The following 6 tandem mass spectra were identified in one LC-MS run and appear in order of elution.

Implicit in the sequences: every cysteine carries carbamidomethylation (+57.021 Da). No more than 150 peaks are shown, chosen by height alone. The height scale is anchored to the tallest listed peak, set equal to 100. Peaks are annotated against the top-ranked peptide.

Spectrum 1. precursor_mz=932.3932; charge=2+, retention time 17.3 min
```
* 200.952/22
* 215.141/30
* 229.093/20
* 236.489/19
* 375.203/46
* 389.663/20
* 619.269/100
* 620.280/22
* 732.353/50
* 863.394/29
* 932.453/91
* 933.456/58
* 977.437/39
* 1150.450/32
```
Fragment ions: y3 +NNK 375.203, y5 +DE 619.269, y6 +I 732.353, y7 +M 863.394, y8 +N 977.437, int(NN) 229.093
Call: LSDDNNNNNMIDENNK
Chance of being right: 0.90
Chemical formula: C71H114N24O33S | Calculated monoisotopic mass: 1862.7701 Da | Mass error: +0.9 ppm | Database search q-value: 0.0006

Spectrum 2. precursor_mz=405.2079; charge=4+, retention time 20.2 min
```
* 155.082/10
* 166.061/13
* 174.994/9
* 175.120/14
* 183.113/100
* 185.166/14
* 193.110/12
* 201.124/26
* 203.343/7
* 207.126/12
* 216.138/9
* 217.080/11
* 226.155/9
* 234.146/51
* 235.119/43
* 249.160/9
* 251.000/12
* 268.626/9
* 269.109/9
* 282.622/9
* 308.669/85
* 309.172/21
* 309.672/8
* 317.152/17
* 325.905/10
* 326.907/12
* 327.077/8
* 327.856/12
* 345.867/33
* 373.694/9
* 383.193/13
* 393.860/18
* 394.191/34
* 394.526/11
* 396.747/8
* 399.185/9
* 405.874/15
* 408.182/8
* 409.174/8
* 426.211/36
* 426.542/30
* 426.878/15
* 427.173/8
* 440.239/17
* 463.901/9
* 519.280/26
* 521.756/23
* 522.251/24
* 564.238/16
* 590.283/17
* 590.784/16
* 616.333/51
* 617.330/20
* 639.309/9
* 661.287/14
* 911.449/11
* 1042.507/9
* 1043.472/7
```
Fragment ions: y2 +SK 234.146, y5 +GVE 519.280, y6 +P 616.333, y6²⁺ 308.669, y9 +GTH 911.449, y10 +M 1042.507, y10²⁺ 521.756, y11²⁺ +H 590.283, y11³⁺ 393.860, y12³⁺ +P 426.211, y13³⁺ +L 463.901, y2-H2O 216.138, b7-H2O²⁺ 373.694, a2 201.124, int(PGVE) 383.193, int(PHMGTH) 661.287, y6²⁺+i 309.172, y6²⁺+2i 309.672, y12³⁺+i 426.542, y12³⁺+2i 426.878, y11²⁺+i 590.784
Call: EVLPHMGTHPGVESK
Chance of being right: 0.99
Chemical formula: C70H112N20O22S | Calculated monoisotopic mass: 1616.7981 Da | Mass error: +2.7 ppm | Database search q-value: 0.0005

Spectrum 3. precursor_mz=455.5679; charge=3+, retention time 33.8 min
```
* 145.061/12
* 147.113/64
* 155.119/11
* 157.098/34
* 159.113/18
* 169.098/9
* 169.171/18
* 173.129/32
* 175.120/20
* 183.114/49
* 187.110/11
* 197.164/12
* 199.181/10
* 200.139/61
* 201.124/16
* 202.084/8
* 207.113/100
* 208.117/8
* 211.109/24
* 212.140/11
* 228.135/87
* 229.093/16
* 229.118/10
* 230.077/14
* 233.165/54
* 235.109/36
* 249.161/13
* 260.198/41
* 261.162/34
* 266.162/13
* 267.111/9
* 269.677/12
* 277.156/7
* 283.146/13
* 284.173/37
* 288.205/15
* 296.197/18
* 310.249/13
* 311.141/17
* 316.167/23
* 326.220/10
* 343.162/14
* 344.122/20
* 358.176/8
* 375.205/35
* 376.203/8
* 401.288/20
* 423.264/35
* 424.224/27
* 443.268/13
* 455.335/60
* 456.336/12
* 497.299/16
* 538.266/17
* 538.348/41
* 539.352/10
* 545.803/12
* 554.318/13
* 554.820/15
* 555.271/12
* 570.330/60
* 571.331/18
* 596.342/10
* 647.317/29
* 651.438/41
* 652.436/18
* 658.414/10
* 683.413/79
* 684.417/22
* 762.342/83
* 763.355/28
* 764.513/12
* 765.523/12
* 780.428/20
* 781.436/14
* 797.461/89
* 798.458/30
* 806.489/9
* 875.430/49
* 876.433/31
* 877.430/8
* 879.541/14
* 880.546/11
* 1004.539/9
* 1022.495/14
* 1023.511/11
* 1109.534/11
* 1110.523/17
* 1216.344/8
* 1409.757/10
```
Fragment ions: y1 +K 147.113, y2 +H 284.173, y3²⁺ +E 207.113, y5 +SF 647.317, y6 +D 762.342, y7 +I 875.430, y8 +F 1022.495, y9 +S 1109.534, y9²⁺ 555.271, b2 +GV 157.098, y2-H2O 266.162, y7+i 876.433, y7+2i 877.430
Call: GVVSFIDSFEHK
Chance of being right: 0.99
Chemical formula: C63H93N15O19 | Calculated monoisotopic mass: 1363.6772 Da | Mass error: +3.4 ppm | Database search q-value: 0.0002
Looks chimeric with: GSLNNDIIHLLR, charge 3, m/z 455.59; its peaks: b2 145.061, y1 175.120, y2 288.205, y3 401.288, y4 538.348, y5 651.438, y6 764.513, y7 879.541

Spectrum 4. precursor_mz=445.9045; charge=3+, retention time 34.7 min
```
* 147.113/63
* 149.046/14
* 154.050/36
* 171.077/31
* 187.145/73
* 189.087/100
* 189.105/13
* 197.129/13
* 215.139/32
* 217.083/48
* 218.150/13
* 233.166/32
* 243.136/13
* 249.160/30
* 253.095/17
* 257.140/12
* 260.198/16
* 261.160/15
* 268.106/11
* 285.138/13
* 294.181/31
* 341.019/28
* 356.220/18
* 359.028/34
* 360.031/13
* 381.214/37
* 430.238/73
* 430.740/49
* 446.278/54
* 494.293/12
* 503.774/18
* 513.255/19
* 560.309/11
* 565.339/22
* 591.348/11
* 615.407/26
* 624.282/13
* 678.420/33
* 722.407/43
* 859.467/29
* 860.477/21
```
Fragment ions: y1 +K 147.113, y2 +F 294.181, y3 +S 381.214, y4 +I 494.293, y6 +DI 722.407, y7 +H 859.467, y7²⁺ 430.238, y8²⁺ +F 503.774, y9²⁺ +L 560.309, b2 +SE 217.083, a2 189.087, int(EL-CO) 215.139, int(LF-CO) 233.166, int(EL) 243.136, int(HD) 253.095, int(LF) 261.160, y7²⁺+i 430.740, y7+i 860.477
Call: SELFHDIISFK
Chance of being right: 0.99
Chemical formula: C63H94N14O18 | Calculated monoisotopic mass: 1334.6871 Da | Mass error: +3.5 ppm | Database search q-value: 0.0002

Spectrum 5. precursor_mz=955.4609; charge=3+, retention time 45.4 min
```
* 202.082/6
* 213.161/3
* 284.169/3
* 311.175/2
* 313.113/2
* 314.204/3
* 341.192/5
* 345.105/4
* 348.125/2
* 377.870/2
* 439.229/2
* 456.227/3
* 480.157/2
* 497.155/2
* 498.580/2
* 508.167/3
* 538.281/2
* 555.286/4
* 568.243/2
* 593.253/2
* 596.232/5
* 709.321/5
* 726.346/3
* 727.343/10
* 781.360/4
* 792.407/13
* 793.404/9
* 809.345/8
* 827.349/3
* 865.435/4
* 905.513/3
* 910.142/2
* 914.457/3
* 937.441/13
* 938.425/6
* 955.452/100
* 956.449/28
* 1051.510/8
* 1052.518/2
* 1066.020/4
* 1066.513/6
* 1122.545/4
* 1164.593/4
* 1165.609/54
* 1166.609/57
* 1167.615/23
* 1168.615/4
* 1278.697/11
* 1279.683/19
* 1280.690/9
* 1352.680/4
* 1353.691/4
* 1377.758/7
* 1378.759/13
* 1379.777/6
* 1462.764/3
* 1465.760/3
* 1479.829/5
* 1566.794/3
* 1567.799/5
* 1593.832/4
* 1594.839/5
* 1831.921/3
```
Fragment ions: y7 914.457, y8 +H 1051.510, y9 +L 1164.593, y11 +ST 1352.680, y12 +I 1465.760, y13 +T 1566.794, y14²⁺ +Y 865.435, y19²⁺ 1066.020, y20²⁺ +L 1122.545, b3 +DDN 345.105, b4 +Y 508.167, p³⁺ 955.452, y8+i 1052.518, y19²⁺+i 1066.513, y11+i 1353.691, y13+i 1567.799
Call: DDNYLLSAGADYTISTLHINSFMFR
Chance of being right: 0.90
Chemical formula: C128H190N32O41S | Calculated monoisotopic mass: 2863.3487 Da | Mass error: +4.2 ppm | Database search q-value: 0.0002
Looks chimeric with: NSNNTVLPYLPMLFER, charge 2, m/z 954.49; its peaks: b2 202.082, y6 792.407, y9 1165.609, y10 1278.697, y11 1377.758

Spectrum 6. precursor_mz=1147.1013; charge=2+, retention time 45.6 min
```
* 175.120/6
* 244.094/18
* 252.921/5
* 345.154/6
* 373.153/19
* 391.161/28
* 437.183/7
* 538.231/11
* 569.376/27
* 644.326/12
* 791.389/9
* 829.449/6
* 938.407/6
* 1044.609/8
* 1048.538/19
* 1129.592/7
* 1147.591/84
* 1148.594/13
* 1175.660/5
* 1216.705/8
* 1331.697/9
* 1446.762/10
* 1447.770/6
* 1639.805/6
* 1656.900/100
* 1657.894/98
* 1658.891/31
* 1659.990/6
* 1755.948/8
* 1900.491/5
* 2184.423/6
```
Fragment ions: y1 +R 175.120, y5 569.376, y9 1044.609, y11 +AT 1216.705, y13 +DD 1446.762, y15 +PI 1656.900, y16 +V 1755.948, b2 +EN 244.094, b3 +F 391.161, b4 +F 538.231, b3-H2O 373.153, y13+i 1447.770, y15+i 1657.894, y15+2i 1658.891
Call: ENFFVPIDDATFQTVPALIR
Chance of being right: 0.90
Chemical formula: C107H161N25O31 | Calculated monoisotopic mass: 2292.1790 Da | Mass error: +3.9 ppm | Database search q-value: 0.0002

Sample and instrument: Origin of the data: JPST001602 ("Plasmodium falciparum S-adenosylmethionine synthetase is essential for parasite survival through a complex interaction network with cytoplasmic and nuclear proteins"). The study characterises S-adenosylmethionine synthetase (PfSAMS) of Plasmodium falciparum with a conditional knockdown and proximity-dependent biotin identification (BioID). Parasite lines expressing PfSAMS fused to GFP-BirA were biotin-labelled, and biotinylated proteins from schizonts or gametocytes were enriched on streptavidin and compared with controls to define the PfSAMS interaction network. Recorded for this sample: organism: Plasmodium falciparum; strain: NF54; extract: streptavidin pull-down of biotinylated proteins; method: nanoLC-MS/MS Orbitrap Exploris 480 DDA positive mode. Proteins were cut into peptides with trypsin. Dissociation method: HCD.